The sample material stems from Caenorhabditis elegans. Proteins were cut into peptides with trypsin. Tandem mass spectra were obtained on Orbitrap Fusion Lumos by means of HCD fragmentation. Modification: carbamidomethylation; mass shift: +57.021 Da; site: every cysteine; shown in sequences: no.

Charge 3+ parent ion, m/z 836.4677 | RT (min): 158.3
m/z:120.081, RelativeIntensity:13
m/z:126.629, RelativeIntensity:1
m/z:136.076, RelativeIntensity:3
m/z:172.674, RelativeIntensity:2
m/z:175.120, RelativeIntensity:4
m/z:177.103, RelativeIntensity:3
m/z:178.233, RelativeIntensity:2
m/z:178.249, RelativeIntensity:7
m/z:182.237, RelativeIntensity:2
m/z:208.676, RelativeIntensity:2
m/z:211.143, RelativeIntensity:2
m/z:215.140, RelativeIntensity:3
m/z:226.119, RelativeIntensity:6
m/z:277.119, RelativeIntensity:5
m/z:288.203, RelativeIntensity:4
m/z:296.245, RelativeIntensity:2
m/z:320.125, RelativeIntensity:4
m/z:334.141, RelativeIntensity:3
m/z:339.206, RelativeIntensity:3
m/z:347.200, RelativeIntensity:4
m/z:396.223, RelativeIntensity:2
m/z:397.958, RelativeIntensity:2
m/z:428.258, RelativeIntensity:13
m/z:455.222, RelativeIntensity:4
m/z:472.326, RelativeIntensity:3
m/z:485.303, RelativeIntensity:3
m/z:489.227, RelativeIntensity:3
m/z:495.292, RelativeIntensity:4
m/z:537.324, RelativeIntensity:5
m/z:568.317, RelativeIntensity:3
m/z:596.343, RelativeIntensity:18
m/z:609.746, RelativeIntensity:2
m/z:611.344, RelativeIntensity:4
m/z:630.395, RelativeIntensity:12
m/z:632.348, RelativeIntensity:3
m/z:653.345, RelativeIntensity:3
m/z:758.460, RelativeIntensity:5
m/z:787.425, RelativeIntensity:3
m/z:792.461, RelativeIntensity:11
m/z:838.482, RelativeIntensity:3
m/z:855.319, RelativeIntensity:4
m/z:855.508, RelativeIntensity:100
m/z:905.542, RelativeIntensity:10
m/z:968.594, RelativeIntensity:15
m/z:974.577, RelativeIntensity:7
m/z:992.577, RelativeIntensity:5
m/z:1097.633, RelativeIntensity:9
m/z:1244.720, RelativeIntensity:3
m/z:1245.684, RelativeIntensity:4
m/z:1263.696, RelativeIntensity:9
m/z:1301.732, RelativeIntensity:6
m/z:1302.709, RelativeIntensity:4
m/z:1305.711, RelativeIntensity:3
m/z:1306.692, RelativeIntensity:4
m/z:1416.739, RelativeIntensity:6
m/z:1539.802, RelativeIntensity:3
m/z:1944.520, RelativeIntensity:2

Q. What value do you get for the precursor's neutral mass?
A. It comes to 2506.381 Da, via (m/z − 1.00728) × 3.

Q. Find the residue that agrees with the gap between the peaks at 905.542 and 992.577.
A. A residue mass of 87.032, that of serine (S), matches the observed gap of 87.035.

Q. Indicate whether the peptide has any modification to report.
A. No reportable modification.

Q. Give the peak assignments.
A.
- 855.508: y8
- 596.343: b6
- 968.594: y9
- 428.258: y8++
- 120.081: F immonium
- 630.395: y6
- 792.461: b8
- 905.542: b9
- 1097.633: y10
- 1263.696: b13
- 974.577: b10-H2O
- 1416.739: y13
- 1301.732: y12
- 226.119: PQ internal
- 277.119: FE internal
- 992.577: b10
- 758.460: y7
- 175.120: y1
- 320.125: DGF internal
- 611.344: PVLSVD internal
- 495.292: PLGQV internal
- 288.203: y2
- 1245.684: b13-H2O
- 339.206: IPQ internal
- 472.326: y4
- 1244.720: y11
- 1539.802: b15
- 334.141: GFE internal
- 838.482: y8-NH3
- 396.223: PLGQ internal
- 211.143: PL internal

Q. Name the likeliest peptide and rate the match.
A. TPLGQVPVLSVDGFEIPQSAAIIR
Confidence: 98%

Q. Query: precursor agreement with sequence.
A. Theory gives m/z 836.4671; the error is then +0.7 ppm.